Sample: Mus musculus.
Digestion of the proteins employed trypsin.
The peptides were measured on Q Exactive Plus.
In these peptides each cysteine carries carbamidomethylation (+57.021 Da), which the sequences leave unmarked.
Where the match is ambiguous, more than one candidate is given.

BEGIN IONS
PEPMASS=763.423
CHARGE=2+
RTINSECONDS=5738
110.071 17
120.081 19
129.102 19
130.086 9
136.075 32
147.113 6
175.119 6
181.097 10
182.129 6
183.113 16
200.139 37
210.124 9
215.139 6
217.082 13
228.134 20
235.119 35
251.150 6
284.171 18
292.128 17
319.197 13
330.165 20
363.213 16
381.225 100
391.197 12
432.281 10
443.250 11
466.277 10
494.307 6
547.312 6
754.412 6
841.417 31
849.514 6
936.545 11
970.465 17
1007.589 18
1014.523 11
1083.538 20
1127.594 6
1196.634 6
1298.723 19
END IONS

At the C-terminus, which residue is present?
K = lysine.

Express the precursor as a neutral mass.
1524.831 Da; that is (m/z − 1.00728) times 2.

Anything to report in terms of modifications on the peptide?
Modifications to report: none.

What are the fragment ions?
110.071 Imm-H, 129.102 y1-H2O, 130.086 y1-NH3, 136.075 Imm-Y, 147.113 y1, 200.139 a2, 210.124 b2-H2O, 228.134 b2, 235.119 PH internal, 284.171 y2, 292.128 YQ internal, 330.165 SLE internal, 363.213 y3-H2O, 381.225 y3, 391.197 b3, 443.250 SLEL internal, 494.307 y4, 754.412 precursor-H2O^2, 849.514 y7, 936.545 y8, 1007.589 y9, 1014.523 b9-H2O, 1298.723 y11

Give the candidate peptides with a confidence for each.
1) QVYQASLELIPHK (prob. 99%)

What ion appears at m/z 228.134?
The ion b2 gives the peak at m/z 228.134; it corresponds to the first 2 residues (QV), charge 1+.

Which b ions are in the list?
b2 and b3.

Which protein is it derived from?
Crooked neck-like protein 1 (Crnkl1, P63154), residues 395 to 407.

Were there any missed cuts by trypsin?
No missed cleavages.